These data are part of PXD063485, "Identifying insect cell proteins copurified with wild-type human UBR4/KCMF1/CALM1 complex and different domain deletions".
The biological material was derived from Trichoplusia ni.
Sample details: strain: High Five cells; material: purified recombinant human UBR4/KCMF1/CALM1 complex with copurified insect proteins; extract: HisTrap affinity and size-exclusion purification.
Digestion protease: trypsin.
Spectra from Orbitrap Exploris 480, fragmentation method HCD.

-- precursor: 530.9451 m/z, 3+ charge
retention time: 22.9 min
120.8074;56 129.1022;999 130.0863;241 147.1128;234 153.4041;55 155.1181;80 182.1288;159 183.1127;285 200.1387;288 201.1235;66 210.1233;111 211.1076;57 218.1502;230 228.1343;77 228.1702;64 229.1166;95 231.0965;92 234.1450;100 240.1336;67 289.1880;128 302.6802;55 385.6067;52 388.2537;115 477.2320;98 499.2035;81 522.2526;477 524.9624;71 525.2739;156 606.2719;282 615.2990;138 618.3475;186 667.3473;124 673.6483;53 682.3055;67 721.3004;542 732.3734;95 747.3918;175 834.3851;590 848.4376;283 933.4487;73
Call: KEEEVKTETEVAAK, probability 0.99
Chemical formula: C67H115N17O27 | Monoisotopic mass: 1589.8148 Da | Precursor mass error: -0.9 ppm | Share of listed intensity explained: 49% | Bond coverage: 9 of 13 | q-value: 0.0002 | Protein's organism: Trichoplusia ni | Observed mass: 1589.813 Da
Assignments: {"129.10": "y1-H2O", "200.14": "y2-H2O", "848.44": "y8", "130.09": "y1-NH3", "147.11": "y1", "218.15": "y2", "618.35": "y6", "747.39": "y7", "525.27": "precursor-NH3 3+", "615.30": "b5", "289.19": "y3", "667.35": "y12 2+", "388.25": "y4", "499.20": "b4-NH3", "240.13": "b2-H2O", "201.12": "y2-NH3"}